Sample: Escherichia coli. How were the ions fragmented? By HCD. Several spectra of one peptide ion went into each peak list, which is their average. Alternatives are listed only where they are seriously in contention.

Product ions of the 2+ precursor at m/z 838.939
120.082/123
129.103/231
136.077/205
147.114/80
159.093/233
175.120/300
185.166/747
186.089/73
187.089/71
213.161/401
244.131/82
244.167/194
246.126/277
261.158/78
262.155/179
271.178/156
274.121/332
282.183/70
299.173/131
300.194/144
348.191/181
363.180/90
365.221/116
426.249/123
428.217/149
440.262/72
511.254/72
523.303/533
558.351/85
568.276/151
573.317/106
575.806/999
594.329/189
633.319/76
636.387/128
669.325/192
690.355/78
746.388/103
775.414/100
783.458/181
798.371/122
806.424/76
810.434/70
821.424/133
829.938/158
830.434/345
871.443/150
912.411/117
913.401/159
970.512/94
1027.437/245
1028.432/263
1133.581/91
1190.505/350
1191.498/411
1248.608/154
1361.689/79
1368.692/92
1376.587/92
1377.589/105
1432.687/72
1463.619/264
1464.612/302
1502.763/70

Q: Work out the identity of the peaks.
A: y(1) at 175.12 | y(4) at 558.35 | y(9) 2+ at 575.81 | y(10) 2+ at 633.32 | y(14) 2+ at 810.43 | b(3) at 186.09 | b(4) at 299.17 | b(7) at 690.36 | b(14) at 1502.76 | y(2)-NH3 at 271.18 | y(7)-NH3 at 871.44 | y(8)-NH3 at 970.51 | y(9)-NH3 at 1133.58 | y(10)-NH3 at 1248.61 | y(11)-NH3 at 1361.69 | parent-H2O 2+ at 829.94 | parent-NH3 2+ at 830.43 | imm. Y at 136.08

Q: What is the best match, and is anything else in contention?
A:
  GAGLLDYVNSENRLR | 99%

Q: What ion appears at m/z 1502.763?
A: m/z 1502.763 represents b(14), namely the first 14 residues (GAGLLDYVNSENRL), charge 1+.

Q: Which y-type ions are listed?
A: y1, y4, y9, y10 and y14.